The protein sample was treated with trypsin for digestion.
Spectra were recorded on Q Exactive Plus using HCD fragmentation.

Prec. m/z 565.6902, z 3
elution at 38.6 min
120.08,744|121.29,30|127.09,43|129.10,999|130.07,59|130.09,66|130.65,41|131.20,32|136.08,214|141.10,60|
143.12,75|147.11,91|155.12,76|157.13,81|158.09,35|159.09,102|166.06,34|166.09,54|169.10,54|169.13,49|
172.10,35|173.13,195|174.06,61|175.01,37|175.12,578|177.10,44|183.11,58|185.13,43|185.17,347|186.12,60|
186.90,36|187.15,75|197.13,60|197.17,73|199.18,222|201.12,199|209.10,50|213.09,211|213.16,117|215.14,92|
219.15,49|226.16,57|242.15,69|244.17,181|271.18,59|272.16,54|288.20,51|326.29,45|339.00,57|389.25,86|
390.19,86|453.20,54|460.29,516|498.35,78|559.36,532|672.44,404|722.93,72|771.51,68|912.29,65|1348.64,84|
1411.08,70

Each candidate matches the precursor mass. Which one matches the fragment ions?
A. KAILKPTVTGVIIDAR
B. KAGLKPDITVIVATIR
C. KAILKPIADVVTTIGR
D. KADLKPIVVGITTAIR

B. Count of matched b and y ions: 1 for A, 8 for B, 1 for C and 3 for D.

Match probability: 99%
Peak assignments: 158.09 is y1-NH3; 175.12 is y1; 183.11 is b2-NH3; 186.12 is y3-H2O(2+); 242.15 is internal AGL; 271.18 is y2-NH3; 272.16 is internal VAT; 288.20 is y2; 389.25 is y3; 460.29 is y4; 498.35 is b5; 559.36 is y5; 672.44 is y6; 771.51 is y7